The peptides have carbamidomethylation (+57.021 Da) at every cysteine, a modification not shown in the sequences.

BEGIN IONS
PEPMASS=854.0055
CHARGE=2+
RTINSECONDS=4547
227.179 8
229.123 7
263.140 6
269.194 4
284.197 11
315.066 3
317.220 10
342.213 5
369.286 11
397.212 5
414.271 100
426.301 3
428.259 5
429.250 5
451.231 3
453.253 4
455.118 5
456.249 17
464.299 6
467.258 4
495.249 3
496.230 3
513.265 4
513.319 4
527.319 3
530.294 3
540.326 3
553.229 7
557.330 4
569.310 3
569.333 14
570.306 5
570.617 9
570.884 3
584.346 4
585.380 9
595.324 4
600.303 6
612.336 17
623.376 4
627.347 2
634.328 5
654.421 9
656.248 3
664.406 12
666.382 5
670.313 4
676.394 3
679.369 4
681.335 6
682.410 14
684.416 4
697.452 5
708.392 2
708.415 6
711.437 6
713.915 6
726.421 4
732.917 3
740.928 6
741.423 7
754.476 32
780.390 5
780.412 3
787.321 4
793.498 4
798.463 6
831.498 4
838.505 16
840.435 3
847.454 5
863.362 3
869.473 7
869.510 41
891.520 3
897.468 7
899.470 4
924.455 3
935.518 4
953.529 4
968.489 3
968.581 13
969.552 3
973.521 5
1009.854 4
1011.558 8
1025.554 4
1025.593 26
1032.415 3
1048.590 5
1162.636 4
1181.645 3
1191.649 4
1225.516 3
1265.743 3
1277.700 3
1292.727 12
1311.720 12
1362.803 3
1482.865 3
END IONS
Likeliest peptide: ILGLGDLGVN(deam)GLGIPIGK
Probability correct: 0.99
Molecular formula: C78H135N19O23
Monoisotopic mass: 1705.9978 Da
Matched intensity: 48%
Cleavages seen: 11 of 17
Source protein: Malic enzyme (CHLRE_06g268750v5, A0A2K3DN65)
Protein's organism: Chlamydomonas reinhardtii
Precursor neutral mass: 1705.996 Da
Stretches of unproven order: L4-G5, L12-I14, I16-K18
Fragment matches: 227.179 (b2), 284.197 (b3), 317.220 (y3), 414.271 (y4), 569.333 (b6), 627.347 (y13²⁺), 654.421 (a7), 664.406 (b7-H2O), 682.410 (b7), 697.452 (y7), 740.928 (y16²⁺), 741.423 (y16²⁺ isotope), 754.476 (y8), 838.505 (b9), 869.510 (y9), 935.518 (b10-H2O), 953.529 (b10), 968.581 (y10), 1025.593 (y11), 1162.636 (b13-H2O), 1292.727 (y14-H2O)

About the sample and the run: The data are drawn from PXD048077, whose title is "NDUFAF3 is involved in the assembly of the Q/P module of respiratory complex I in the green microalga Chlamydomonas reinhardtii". The biological source of the sample is Chlamydomonas reinhardtii. The sample: material: purified mitochondria; extract: immunoprecipitation eluate. The peptides result from digestion with trypsin. Spectra from Q Exactive.